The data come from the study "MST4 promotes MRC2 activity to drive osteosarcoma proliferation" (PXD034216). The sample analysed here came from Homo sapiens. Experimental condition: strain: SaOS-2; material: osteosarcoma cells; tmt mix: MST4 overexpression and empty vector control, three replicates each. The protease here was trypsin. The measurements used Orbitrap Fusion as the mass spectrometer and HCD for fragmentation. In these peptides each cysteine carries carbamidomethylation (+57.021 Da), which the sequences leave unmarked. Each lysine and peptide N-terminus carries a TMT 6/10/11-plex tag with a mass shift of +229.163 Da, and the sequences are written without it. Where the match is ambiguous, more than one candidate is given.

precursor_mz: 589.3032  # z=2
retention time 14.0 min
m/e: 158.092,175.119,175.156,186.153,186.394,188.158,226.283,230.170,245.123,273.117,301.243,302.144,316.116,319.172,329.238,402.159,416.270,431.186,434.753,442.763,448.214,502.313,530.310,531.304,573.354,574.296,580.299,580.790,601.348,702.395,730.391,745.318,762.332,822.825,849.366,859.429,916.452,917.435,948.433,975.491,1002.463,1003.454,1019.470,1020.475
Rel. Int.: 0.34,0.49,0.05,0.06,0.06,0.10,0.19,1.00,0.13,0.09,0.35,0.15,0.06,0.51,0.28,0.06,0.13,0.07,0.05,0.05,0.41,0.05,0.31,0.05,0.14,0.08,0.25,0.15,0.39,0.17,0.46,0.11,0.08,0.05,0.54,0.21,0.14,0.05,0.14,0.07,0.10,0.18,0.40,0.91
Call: VSNAEEGSR
Confidence in the match: almost certain
Lower-ranked matches: none close
Monoisotopic mass: 1176.5938 Da | Mass error: -1.6 ppm | Share of listed intensity explained: 73% | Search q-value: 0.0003 | Protein: DNA helicase MCM8 (MCM8, Q9UJA3) | Organism: Homo sapiens | Order taken from the database: none
Explained peaks: {"y(1)-NH3": 158.092, "y(1)": 175.119, "intact tag": 230.170, "y(2)-NH3": 245.123, "SNA internal": 273.117, "a(1)": 301.243, "y(3)-NH3": 302.144, "y(3)": 319.172, "b(1)": 329.238, "SNAE internal": 402.159, "b(2)": 416.270, "y(4)-NH3": 431.186, "y(4)": 448.214, "a(3)": 502.313, "b(3)": 530.310, "a(4)": 573.354, "p-H2O++": 580.299, "p-NH3++": 580.790, "b(4)": 601.348, "a(5)": 702.395, "b(5)": 730.391, "y(7)-NH3": 745.318, "y(7)": 762.332, "y(8)": 849.366, "b(6)": 859.429, "b(7)": 916.452}